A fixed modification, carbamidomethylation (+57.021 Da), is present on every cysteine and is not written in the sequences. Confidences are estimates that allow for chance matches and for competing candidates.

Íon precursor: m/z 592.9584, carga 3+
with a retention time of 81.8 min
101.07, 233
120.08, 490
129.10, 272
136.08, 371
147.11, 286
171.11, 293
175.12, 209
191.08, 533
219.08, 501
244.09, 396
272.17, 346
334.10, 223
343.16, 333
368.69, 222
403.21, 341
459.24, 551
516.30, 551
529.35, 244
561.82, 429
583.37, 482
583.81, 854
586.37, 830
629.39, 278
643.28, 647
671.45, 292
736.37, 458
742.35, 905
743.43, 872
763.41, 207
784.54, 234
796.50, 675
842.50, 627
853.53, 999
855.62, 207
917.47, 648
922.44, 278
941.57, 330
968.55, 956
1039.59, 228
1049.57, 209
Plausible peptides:
* [Gln->pyro-Glu]-QRPYDVIADPTMYPK (90%)
Monoisotopic mass: 1775.8553 Da; Mass error: -1.1 ppm; Intensity explained: 20%; Protein's organism: Bacteroides intestinalis; Precursor neutral mass: 1775.853 Da
Fragment matches:
101.07, 233 "Imm-Q"
120.08, 490 "?"
129.10, 272 "y1-H2O"
136.08, 371 "Imm-Y"
147.11, 286 "y1"
171.11, 293 "?"
175.12, 209 "?"
191.08, 533 "?"
219.08, 501 "?"
244.09, 396 "?"
272.17, 346 "?"
334.10, 223 "?"
343.16, 333 "?"
368.69, 222 "y6²⁺"
403.21, 341 "?"
459.24, 551 "?"
516.30, 551 "?"
529.35, 244 "?"
561.82, 429 "?"
583.37, 482 "?"
583.81, 854 "?"
586.37, 830 "?"
629.39, 278 "?"
643.28, 647 "b5"
671.45, 292 "?"
736.37, 458 "y6"
742.35, 905 "b6"
743.43, 872 "?"
763.41, 207 "?"
784.54, 234 "?"
796.50, 675 "?"
842.50, 627 "?"
853.53, 999 "?"
855.62, 207 "?"
917.47, 648 "?"
922.44, 278 "y8"
941.57, 330 "?"
968.55, 956 "?"
1039.59, 228 "?"
1049.57, 209 "?"
Probable co-eluting peptide: M[Oxidation]ADGPLGGLLAR (2+, m/z 593.82): 175.12: y1, 219.08: b2, 334.10: b3, 529.35: y5, 586.37: y6, 796.50: y8, 853.53: y9, 968.55: y10, 1039.59: y11

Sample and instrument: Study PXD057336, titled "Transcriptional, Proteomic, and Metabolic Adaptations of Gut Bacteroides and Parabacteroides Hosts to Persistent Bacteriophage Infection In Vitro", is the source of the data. Digestion: trypsin. These are HCD spectra acquired on Orbitrap Exploris 480.